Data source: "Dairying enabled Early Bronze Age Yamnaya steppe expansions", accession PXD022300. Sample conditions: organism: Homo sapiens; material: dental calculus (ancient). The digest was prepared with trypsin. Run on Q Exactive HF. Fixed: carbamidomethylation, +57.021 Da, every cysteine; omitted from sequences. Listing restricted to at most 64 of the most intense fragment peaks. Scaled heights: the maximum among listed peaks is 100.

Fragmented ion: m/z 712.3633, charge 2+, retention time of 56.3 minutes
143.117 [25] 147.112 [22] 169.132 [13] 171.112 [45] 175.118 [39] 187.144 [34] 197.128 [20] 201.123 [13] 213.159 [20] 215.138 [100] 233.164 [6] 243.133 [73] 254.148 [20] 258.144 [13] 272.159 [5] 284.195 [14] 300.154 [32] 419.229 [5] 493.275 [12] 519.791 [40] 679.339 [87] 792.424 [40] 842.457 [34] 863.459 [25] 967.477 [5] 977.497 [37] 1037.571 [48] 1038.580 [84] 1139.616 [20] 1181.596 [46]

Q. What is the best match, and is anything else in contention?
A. IEGFNAIGEAFQK, probability 99%

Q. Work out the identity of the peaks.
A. 147.112 = y1 | 493.275 = y4 | 679.339 = y6 | 792.424 = y7 | 863.459 = y8 | 977.497 = y9 | 1181.596 = y11 | 243.133 = b2 | 300.154 = b3 | 258.144 = y2-NH3 | 215.138 = a2 | 272.159 = a3 | 143.117 = internal IG-CO | 171.112 = internal IG

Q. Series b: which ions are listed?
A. b2 and b3.

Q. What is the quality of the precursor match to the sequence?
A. Theory gives m/z 712.3644; the error is then -1.6 ppm.